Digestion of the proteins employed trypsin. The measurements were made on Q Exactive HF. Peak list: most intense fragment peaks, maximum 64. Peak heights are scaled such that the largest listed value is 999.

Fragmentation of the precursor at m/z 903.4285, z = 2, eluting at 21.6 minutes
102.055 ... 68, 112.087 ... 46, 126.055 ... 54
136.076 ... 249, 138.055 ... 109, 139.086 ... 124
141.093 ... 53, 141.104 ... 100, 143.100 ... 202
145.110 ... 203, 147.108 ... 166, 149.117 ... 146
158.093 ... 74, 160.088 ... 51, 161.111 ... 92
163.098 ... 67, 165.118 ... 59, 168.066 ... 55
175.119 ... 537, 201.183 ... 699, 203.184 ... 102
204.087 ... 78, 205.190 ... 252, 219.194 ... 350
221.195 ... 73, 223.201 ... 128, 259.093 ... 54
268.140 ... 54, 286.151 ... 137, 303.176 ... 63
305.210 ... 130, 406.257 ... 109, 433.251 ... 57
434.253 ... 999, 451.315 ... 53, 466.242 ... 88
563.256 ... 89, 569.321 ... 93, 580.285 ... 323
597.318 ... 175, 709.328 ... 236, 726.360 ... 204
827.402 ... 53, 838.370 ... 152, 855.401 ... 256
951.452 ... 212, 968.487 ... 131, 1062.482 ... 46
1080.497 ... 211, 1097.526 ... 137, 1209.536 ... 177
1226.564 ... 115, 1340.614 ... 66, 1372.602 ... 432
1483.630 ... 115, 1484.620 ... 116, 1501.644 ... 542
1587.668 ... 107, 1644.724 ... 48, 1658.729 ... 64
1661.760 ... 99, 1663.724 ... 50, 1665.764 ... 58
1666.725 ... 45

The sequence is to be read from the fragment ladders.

The precursor, m/z 903.4285 with charge state 2+, has neutral mass 1804.842 Da.

y ladder, read from the C-terminal end, beginning with water plus a proton (19.018):
y1 175.119: +156.101 = R
y2 303.176: +128.057 = Q
y3 466.242: +163.066 = Y
y4 580.285: +114.043 = N
y5 709.328: +129.043 = E
y6 838.370: +129.042 = E
y7 951.452: +113.082 = L/I
y8 1080.497: +129.045 = E
y9 1209.536: +129.039 = E
y10 1372.602: +163.066 = Y
MH+ - last y ion: 433.25 = E with the terminal +304.21

Beginning at a proton (1.007), read the b ions from the N-terminus:
b1 434.253: +433.246 = E with the terminal +304.21
b2 597.318: +163.065 = Y
b3 726.360: +129.042 = E
b4 855.401: +129.041 = E
b5 968.487: +113.086 = L/I
b6 1097.526: +129.039 = E
b7 1226.564: +129.038 = E
b8 1340.614: +114.050 = N
From the final b ion to the whole peptide (MH+ minus water): 447.23 = an unread stretch

For the matched peptide, (+304.21)-EYEELEENYQR, the calculated mass is 1804.842 Da. The steps do not tell L from I, so the letters chosen there are not shown by the ladders.

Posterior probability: 99%
Matched peaks: immonium E (102.055); immonium R-NH3 (112.087); immonium Y (136.076); y1-NH3 (158.093); y1 (175.119); internal EE (259.093); y2-NH3 (286.151); y2 (303.176); whole tag (305.210); a1 (406.257); b1 (434.253); y3 (466.242); y4-NH3 (563.256); a2 (569.321); y4 (580.285); b2 (597.318); y5 (709.328); b3 (726.360); y6 (838.370); b4 (855.401); y7 (951.452); b5 (968.487); y8-H2O (1062.482); y8 (1080.497); b6 (1097.526); y9 (1209.536); b7 (1226.564); b8 (1340.614); y10 (1372.602)